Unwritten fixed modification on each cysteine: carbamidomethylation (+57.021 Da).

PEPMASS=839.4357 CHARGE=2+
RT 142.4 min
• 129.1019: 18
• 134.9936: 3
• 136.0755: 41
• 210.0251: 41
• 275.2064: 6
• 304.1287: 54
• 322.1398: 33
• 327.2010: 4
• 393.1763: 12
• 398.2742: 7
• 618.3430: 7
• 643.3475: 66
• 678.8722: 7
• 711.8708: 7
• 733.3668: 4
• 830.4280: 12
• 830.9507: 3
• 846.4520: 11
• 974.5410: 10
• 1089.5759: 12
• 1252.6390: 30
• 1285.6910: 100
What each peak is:
mz,ion
618.3430,y5
733.3668,y6 +D
846.4520,y7 +L
974.5410,y8 +K
1089.5759,y9 +D
1285.6910,y11 +PV
643.3475,y11^2+
678.8722,y12^2+ +A
322.1398,b3 +GTY
393.1763,b4 +A
304.1287,b3-H2O
830.4280,parent-H2O^2+
136.0755,Y immonium
Peptide: GTYAPVDKLDLICGR (prob. 0.99)
PTMs: only the fixed ones | Elemental formula: C73H120N20O23S | Mass error: +0.7 ppm | Intensity explained: 76% | Bond coverage: 7 of 14 | Protein match: Ribonuclease R (rnr, Q88DE6) | Location: 78-92 | Protein's organism: Pseudomonas putida | Neutral mass: 1676.857 Da | Order not shown by the fragments: G1-Y3, P5-V6, L11-R15

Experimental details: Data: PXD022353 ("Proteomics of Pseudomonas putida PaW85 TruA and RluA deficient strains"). The sample was taken from Pseudomonas putida KT2440. The sample: strain: PaW85 (KT2440 isogenic); material: whole cells; genotype: wild type; medium: M9 glucose + casamino acids; time: mid-log phase. The digestion used trypsin. Instrument for these spectra: LTQ Orbitrap XL.